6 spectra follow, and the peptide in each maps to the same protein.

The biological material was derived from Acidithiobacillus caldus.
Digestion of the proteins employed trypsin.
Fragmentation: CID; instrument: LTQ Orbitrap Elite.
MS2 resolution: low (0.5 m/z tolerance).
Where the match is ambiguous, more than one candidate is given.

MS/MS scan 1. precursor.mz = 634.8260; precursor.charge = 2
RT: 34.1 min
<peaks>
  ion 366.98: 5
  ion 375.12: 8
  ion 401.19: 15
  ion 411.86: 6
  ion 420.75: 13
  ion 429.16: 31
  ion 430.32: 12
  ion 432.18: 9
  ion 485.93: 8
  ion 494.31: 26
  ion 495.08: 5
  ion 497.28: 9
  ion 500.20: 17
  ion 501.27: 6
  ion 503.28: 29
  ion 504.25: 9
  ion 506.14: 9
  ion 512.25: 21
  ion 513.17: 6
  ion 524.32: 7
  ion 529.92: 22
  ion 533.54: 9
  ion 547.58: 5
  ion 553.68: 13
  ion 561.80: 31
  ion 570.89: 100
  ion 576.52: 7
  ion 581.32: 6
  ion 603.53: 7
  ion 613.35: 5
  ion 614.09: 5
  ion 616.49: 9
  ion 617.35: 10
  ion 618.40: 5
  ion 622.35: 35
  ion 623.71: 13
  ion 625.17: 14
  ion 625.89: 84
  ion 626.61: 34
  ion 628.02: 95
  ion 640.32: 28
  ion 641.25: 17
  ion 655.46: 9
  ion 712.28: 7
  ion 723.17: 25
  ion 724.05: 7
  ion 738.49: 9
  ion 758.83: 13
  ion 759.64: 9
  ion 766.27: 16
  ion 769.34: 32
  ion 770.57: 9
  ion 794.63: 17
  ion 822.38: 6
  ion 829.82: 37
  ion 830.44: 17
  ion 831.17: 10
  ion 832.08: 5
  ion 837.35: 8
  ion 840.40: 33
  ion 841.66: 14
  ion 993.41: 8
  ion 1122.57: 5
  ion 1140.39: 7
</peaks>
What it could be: {"(pyro)-QVAFAEHAREK": "99%"}
Peak annotations:
401.19	a(4)
420.75	y(7)++
429.16	b(4)
430.32	b(4) isotope
432.18	y(3)
494.31	y(8)++
497.28	b(9)++
500.20	b(5)
501.27	b(5) isotope
503.28	y(4)
504.25	y(4) isotope
529.92	y(9)++
561.80	b(10)++
625.89	precursor-H2O++
626.61	precursor-NH3++
640.32	y(5)
766.27	b(7)
769.34	y(6)
822.38	y(7)-H2O
837.35	b(8)
840.40	y(7)
993.41	b(9)
1122.57	b(10)

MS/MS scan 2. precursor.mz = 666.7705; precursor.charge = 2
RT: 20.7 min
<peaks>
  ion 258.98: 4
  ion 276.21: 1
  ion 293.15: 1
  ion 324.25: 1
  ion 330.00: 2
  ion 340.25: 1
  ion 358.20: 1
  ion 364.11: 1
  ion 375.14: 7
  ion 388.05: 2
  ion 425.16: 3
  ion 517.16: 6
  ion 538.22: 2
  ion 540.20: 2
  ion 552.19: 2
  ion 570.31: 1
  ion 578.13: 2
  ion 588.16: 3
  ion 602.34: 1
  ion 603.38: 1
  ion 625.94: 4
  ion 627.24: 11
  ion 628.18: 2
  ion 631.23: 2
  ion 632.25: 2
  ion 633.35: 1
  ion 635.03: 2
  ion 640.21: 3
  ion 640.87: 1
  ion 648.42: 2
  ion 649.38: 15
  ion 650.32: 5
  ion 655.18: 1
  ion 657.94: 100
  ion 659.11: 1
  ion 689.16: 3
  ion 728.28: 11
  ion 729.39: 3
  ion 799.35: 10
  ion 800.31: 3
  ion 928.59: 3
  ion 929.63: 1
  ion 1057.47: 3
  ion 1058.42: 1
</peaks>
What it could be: {"QM(ox)EEATSDYDK": "99%"}
Peak annotations:
258.98	b(2)-NH3
388.05	b(3)-NH3
425.16	y(3)
517.16	b(4)-NH3
540.20	y(4)
588.16	b(5)-NH3
627.24	y(5)
628.18	y(5) isotope
657.94	precursor-H2O++
689.16	b(6)-NH3
728.28	y(6)
729.39	y(6) isotope
799.35	y(7)
800.31	y(7) isotope
1057.47	y(9)
1058.42	y(9) isotope

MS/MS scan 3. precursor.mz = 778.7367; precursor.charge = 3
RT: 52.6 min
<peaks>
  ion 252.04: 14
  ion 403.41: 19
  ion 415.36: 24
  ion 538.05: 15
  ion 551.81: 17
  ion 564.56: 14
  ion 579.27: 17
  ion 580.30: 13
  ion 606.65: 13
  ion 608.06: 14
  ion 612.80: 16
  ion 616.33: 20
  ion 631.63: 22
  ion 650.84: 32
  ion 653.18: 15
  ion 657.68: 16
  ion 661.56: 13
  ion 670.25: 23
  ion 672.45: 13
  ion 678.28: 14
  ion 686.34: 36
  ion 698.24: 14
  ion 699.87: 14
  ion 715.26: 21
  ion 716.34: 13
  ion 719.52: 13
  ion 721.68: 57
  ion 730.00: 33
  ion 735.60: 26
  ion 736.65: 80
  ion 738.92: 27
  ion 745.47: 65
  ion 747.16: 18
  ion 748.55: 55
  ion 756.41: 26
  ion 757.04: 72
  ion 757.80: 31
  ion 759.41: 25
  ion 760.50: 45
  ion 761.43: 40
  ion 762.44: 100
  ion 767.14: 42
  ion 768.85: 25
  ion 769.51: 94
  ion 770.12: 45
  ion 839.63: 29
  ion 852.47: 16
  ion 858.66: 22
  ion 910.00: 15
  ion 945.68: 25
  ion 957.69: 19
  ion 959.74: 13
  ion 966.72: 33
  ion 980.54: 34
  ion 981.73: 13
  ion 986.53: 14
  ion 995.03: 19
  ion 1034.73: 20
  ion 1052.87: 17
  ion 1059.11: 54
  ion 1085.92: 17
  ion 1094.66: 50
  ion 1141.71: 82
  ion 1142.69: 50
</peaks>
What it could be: {"VISEEVGM(ox)KLESASLNDLGQAK": "99%"}
Peak annotations:
403.41	y(4)
551.81	b(10)++
616.33	b(11)++
738.92	b(14)++
745.47	y(7)
839.63	y(16)++
852.47	b(16)++
858.66	y(8)
910.00	b(17)++
945.68	y(9)
957.69	b(18)-H2O++
966.72	b(18)++
995.03	b(19)++
1059.11	b(20)++
1094.66	b(21)++

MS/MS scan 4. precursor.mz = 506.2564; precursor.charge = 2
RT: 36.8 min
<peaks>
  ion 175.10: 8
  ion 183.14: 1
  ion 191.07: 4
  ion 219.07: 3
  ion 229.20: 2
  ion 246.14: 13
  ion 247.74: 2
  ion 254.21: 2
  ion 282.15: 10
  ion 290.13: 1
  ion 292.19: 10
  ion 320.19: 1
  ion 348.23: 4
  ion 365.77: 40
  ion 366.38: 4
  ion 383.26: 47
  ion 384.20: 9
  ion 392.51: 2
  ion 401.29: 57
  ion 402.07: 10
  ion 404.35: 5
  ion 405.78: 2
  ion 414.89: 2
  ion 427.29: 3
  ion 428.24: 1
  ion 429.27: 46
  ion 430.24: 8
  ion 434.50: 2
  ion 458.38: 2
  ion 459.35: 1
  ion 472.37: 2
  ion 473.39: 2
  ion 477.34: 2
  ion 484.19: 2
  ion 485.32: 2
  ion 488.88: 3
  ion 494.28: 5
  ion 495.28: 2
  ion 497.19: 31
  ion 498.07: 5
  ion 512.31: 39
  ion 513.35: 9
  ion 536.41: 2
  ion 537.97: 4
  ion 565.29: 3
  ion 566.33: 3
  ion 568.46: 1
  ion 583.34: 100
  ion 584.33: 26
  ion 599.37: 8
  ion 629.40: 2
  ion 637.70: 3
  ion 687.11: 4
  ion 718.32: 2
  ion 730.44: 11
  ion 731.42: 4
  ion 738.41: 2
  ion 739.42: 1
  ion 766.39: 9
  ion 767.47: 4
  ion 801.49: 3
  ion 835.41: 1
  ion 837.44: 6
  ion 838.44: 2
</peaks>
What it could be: {"(pyro)-QVAFAEHAR": "99%"}
Peak annotations:
175.10	y(1)
246.14	y(2)
282.15	b(3)
292.19	y(5)++
365.77	y(6)++
383.26	y(3)
384.20	y(3) isotope
401.29	y(7)++
429.27	b(4)
430.24	b(4) isotope
472.37	a(5)
494.28	y(4)-H2O
497.19	precursor-H2O++
512.31	y(4)
513.35	y(4) isotope
565.29	y(5)-H2O
566.33	y(5)-NH3
583.34	y(5)
584.33	y(5) isotope
629.40	b(6)
730.44	y(6)
731.42	y(6) isotope
738.41	a(7)
766.39	b(7)
767.47	b(7) isotope
801.49	y(7)
837.44	b(8)
838.44	b(8) isotope

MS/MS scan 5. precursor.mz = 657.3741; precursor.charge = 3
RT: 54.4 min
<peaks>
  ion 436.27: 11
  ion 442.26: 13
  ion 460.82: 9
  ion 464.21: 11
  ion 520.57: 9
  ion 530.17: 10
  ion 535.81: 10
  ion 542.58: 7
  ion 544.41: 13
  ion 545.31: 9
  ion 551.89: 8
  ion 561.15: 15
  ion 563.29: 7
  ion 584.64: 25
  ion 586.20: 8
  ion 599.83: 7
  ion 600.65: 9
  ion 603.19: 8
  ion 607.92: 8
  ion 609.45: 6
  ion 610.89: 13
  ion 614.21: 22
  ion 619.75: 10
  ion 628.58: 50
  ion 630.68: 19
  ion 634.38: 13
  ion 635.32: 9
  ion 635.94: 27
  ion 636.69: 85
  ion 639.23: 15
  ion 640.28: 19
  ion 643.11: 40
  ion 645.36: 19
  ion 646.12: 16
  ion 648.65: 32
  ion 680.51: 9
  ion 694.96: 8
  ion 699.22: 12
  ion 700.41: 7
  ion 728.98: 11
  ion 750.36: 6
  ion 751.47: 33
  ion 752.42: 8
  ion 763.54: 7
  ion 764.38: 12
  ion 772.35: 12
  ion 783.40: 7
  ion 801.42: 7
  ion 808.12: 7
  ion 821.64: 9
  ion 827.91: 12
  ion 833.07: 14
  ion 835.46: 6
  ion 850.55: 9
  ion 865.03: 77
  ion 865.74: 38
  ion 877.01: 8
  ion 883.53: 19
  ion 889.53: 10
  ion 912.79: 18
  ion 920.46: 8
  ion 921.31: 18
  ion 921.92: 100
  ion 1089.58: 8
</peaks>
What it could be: {"KISNIRDM(ox)LPVLEQVAK": "90%"}
Peak annotations:
442.26	y(8)++
544.41	b(9)++
563.29	y(10)-H2O++
699.22	b(12)++ or y(12)-H2O++
763.54	b(13)++
764.38	y(13)++
821.64	y(14)++
865.03	y(15)++
877.01	b(15)++
883.53	y(8)
912.79	b(16)++ or y(16)-H2O++
921.92	y(16)++

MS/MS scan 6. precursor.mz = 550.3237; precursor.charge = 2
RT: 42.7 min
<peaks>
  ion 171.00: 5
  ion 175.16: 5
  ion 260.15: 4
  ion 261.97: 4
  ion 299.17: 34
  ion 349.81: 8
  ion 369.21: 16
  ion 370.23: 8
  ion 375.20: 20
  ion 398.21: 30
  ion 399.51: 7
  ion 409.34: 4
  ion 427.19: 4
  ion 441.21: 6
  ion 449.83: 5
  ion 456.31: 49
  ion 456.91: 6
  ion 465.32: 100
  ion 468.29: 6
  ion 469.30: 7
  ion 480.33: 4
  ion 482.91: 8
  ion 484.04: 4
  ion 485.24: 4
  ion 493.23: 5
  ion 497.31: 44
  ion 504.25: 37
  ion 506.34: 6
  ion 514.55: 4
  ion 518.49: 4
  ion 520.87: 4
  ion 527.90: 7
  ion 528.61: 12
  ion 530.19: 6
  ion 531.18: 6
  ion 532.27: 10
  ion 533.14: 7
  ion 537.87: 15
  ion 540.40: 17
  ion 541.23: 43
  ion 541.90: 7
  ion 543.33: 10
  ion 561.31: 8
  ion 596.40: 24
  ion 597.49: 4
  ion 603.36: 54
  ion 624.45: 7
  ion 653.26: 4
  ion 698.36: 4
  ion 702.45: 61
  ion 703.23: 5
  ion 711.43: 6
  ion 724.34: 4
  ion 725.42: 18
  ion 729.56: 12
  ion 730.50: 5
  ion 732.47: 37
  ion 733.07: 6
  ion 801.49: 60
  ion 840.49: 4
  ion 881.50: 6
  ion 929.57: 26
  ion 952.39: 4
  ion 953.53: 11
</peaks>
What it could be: {"AVQVVVEDLK": "99%"}
Peak annotations:
260.15	y(2)
299.17	b(3)
375.20	y(3)
398.21	b(4)
465.32	y(8)++
469.30	a(5)
480.33	b(5)-NH3
497.31	b(5)
504.25	y(4)
541.23	precursor-H2O++
596.40	b(6)
597.49	b(6) isotope
603.36	y(5)
702.45	y(6)
725.42	b(7)
801.49	y(7)
840.49	b(8)
929.57	y(8)
953.53	b(9)

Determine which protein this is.
Chaperonin GroEL (groEL, A0A1E7YW66).

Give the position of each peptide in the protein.
QVAFAEHAR (5-13), QVAFAEHAREK (5-15), AVQVVVEDLK (123-132), KISNIRDMLPVLEQVAK (226-242), VISEEVGMKLESASLNDLGQAK (300-321), QMEEATSDYDK (352-362).

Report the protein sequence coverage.
Coverage: 71 of 549 residues, 13%.